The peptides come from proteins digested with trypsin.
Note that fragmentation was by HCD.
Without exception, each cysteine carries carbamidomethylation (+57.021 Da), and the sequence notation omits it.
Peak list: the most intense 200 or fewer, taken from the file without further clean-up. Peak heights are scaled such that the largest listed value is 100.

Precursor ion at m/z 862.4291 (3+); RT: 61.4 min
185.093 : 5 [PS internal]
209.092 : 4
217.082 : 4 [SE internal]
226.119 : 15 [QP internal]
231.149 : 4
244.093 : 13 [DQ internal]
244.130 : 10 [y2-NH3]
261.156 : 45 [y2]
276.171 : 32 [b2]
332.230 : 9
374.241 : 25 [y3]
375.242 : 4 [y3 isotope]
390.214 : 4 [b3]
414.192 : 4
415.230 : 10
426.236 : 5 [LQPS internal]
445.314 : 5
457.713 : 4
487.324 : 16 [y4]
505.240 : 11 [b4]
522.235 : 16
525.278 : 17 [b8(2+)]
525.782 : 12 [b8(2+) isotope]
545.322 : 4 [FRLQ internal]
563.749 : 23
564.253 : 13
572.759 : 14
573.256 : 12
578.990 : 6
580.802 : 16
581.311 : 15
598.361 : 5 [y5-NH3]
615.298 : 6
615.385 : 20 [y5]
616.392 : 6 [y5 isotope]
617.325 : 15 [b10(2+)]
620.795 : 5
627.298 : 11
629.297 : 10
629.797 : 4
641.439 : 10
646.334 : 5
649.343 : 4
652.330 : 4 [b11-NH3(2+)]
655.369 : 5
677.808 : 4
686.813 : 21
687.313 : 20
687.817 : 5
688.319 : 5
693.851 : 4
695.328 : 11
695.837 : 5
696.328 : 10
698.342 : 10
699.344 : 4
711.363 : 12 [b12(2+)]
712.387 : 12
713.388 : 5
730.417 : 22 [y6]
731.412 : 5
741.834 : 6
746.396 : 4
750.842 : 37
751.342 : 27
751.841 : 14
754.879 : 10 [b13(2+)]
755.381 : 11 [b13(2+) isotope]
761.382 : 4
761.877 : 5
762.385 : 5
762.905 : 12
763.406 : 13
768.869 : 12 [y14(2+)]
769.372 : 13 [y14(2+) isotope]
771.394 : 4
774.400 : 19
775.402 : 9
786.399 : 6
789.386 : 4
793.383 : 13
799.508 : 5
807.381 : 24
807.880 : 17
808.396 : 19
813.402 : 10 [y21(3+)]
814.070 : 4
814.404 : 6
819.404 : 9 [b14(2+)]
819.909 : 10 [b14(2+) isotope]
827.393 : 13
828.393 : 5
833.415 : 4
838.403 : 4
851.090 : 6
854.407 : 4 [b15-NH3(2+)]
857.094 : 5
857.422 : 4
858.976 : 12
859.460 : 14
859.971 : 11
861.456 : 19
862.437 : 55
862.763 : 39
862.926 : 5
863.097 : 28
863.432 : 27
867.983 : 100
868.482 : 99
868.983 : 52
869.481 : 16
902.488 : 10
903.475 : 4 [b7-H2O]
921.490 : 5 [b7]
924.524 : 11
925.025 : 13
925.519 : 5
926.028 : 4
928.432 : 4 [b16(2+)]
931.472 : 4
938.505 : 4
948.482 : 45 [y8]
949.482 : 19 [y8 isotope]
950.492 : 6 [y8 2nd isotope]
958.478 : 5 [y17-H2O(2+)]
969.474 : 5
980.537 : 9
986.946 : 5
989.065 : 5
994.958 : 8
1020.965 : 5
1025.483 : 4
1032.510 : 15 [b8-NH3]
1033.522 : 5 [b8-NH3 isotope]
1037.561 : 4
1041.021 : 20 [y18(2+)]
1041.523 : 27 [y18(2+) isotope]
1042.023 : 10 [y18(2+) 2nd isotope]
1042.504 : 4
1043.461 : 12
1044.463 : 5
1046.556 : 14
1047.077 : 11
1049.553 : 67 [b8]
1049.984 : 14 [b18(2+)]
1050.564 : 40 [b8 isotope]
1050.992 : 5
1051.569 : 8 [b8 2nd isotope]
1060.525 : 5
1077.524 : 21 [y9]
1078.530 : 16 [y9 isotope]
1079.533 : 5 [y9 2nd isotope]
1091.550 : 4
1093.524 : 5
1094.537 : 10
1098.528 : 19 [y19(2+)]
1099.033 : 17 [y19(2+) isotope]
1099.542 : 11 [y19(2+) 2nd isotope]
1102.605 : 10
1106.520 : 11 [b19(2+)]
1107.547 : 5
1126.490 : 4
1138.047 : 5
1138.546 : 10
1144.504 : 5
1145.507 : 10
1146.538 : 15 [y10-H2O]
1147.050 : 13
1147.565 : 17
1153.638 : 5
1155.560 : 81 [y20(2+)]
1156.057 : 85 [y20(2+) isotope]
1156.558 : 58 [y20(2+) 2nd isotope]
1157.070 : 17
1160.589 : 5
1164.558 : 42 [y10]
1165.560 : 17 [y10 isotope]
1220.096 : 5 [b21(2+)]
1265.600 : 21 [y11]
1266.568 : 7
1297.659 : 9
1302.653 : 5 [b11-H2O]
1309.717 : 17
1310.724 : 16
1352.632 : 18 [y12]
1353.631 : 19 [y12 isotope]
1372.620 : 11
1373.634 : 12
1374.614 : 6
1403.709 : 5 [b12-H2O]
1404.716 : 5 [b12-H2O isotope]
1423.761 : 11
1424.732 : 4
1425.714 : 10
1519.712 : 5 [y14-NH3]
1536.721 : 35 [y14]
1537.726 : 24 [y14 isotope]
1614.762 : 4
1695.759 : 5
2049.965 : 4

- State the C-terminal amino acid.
  Lysine, written K.

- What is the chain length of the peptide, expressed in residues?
  A total of 22 residues.

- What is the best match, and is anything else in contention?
  FKNDFRLQPSSTSESMDQLLNK
ID confidence: 99%
Close rivals: none close